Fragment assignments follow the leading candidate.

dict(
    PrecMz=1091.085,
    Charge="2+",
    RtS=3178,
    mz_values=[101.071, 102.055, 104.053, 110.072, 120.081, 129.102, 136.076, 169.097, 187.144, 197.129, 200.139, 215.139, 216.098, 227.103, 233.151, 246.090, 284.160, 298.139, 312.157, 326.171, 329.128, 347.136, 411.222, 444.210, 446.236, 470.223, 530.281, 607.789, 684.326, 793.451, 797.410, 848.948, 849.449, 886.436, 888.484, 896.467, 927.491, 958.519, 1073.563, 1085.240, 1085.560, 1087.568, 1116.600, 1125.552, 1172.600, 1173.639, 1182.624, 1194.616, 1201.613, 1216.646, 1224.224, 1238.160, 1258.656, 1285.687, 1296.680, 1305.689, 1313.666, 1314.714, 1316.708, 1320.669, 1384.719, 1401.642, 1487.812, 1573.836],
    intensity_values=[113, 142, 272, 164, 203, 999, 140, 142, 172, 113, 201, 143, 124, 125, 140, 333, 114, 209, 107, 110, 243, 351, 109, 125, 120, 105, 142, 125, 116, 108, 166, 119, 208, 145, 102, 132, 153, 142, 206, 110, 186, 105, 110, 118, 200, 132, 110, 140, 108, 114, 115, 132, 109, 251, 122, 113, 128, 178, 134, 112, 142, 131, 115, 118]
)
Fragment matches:
- y8, 958.519
- y9 +D, 1073.563
- y10 +V, 1172.600
- y11 +I, 1285.687
- y17++, 927.491
- b8, 797.410
- b9 +V, 896.467
- y1-H2O, 129.102
- immonium E, 102.055
Possible peptides:
1) IVDPVSGEVIVDINDLINEK, probability 0.90
PTMs: none; Formula: C96H161N23O34; Monoisotopic mass: 2180.1576 Da; Intensity explained: 23%; Cleavages seen: 6 of 19; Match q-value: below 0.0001; Source protein: DNA-directed RNA polymerase subunit beta' (rpoC, B2UQY1); Residues: 850-869; Species: Akkermansia muciniphila; Neutral mass: 2180.155 Da

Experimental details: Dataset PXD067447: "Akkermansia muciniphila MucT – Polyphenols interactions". Material from Akkermansia muciniphila ATCC BAA-835 was analysed. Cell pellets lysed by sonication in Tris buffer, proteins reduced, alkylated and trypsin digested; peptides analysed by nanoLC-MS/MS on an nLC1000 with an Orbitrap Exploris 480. Experimental condition: strain: MucT (ATCC BAA-835); material: cells; medium: basal medium; treatment: vehicle control; time: 21 h. Proteins were subjected to digestion with trypsin. Acquisition details: instrument Orbitrap Exploris 480, fragmentation HCD.